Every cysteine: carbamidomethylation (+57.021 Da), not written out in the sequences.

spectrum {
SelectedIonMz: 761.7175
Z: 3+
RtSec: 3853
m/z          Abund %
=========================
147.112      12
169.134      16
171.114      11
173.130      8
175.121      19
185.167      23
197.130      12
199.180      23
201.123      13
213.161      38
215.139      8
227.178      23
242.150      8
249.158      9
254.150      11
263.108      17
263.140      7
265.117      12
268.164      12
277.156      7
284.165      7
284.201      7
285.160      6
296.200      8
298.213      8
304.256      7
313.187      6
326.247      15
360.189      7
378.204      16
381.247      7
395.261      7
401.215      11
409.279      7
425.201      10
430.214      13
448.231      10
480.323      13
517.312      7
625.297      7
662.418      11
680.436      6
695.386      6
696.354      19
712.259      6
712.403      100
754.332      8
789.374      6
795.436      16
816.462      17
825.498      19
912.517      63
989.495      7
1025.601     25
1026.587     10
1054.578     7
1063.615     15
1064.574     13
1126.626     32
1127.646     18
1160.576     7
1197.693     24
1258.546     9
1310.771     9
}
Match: LLAQLLGTSEEDSMVGTLYDK
Confidence: very likely, 90%
Competing matches: none
PTMs: none
Formula: C99H163N23O36S
Calculated monoisotopic mass: 2282.1352 Da
Explained intensity: 13%
Cleavages seen: 7 of 20
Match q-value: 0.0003
Protein match: MYG1 exonuclease (MYG1, Q9HB07)
Species: Homo sapiens
Observed mass: 2282.131 Da
Stretches of unproven order: Q4-E10, E11-M14, G16-L18, Y19-D20
Peak labels:
- 147.112: y1
- 199.180: a2
- 227.178: b2
- 298.213: b3
- 425.201: y3
- 696.354: y6
- 795.436: y7
- 1026.587: b10
Apparently also in the isolation window: VLLATLSIPITPER (2+, m/z 761.97): y1 175.121, b2 213.161, b3 326.247, y3 401.215, y6 712.403, y8 912.517, y9 1025.601, y11 1197.693, y12 1310.771

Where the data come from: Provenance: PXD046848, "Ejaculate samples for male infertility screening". The biological source of the sample is Homo sapiens. The sample: material: spermatozoa; clinical group: healthy normozoospermic fertile. Protease: trypsin. The spectra were recorded on Q Exactive HF.